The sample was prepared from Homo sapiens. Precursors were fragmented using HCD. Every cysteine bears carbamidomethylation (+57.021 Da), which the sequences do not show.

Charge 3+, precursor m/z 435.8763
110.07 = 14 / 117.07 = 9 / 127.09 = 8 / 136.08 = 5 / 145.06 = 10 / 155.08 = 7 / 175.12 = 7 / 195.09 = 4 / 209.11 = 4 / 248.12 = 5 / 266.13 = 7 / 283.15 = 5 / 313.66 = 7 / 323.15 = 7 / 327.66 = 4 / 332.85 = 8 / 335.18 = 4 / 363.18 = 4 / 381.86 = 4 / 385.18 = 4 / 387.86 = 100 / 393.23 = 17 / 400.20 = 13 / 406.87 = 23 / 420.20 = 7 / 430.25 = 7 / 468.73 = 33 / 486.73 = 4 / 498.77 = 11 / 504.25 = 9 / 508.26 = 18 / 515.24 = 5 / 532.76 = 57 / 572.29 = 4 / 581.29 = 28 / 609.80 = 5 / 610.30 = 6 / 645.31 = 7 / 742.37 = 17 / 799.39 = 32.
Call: SGPGAHGPHDAFR 99%
PTMs: none; Chemical formula: C56H80N20O17; Calculated mass: 1304.6010 Da; Precursor mass error: +4.6 ppm; Intensity explained: 84%; Source protein: Interleukin-17 receptor C (IL17RC, Q8NAC3); Position in protein: 669-681; Organism: Homo sapiens; Neutral mass: 1304.607 Da
Labelled peaks: immonium H 110.07, a2 117.07, int. GP-CO 127.09, b2 145.06, int. GP 155.08, y1 175.12, int. HG 195.09, int. AH 209.11, int. GAH 266.13, int. PGAH 363.18, y11+++ 387.86, y3 393.23, y7++ 400.20, y12+++ 406.87, int. PGAHG 420.20, y8++ 468.73, y9++ 504.25, y4 508.26, y10++ 532.76, y11++ 581.29, y12++ 609.80, y12++ iso1 610.30, y5 645.31, y6 742.37, y7 799.39